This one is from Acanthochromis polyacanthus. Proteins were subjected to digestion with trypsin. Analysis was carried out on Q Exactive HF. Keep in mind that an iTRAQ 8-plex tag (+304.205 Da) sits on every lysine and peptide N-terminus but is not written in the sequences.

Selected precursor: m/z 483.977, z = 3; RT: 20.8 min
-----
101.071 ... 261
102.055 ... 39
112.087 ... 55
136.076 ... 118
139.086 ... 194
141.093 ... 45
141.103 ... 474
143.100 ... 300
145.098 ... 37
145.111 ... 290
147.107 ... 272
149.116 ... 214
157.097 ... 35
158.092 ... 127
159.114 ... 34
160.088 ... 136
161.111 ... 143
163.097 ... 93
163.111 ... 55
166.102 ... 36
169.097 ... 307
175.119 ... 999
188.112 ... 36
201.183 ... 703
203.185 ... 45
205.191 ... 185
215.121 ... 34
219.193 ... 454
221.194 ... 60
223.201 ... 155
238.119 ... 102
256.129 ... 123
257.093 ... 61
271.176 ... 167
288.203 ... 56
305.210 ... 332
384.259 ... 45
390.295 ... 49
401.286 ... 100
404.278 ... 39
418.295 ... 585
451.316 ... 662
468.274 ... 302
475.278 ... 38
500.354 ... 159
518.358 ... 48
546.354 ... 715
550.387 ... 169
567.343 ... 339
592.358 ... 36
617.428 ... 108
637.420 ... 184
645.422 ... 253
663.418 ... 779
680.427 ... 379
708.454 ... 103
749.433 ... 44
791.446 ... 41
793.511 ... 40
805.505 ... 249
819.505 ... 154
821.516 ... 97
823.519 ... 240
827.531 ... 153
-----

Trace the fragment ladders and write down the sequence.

Precursor neutral mass is 1448.909 Da (m/z 483.977, charge state 3+).

y ions read from the C-terminal end; the starting point is water plus a proton (19.018):
y1 451.316: +432.298 = K(+304.21)
y2 550.387: +99.071 = V
y3 637.420: +87.033 = S
y4 708.454: +71.034 = A
y5 805.505: +97.051 = P
From the end of the y ladder to the whole peptide (MH+): 644.41 = a stretch that the mass alone does not identify

The b ladder begins at 1.007 (a proton) and is read from the N-terminus:
b1 418.295: +417.288 = L/I with the terminal +304.21
b2 546.354: +128.059 = Q
b3 645.422: +99.068 = V

The matched peptide reads IQVPASVK and has a calculated mass of 1448.918 Da. The ladders do not distinguish L from I.

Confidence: firm
Fragment annotation: 101.071 is Q immonium, 238.119 is internal PAS-H2O, 256.129 is internal PAS, 305.210 is tag ion, 418.295 is b1+, 451.316 is y1+, 518.358 is a2+, 546.354 is b2+, 550.387 is y2+, 617.428 is a3+, 637.420 is y3+, 645.422 is b3+, 708.454 is y4+, 805.505 is y5+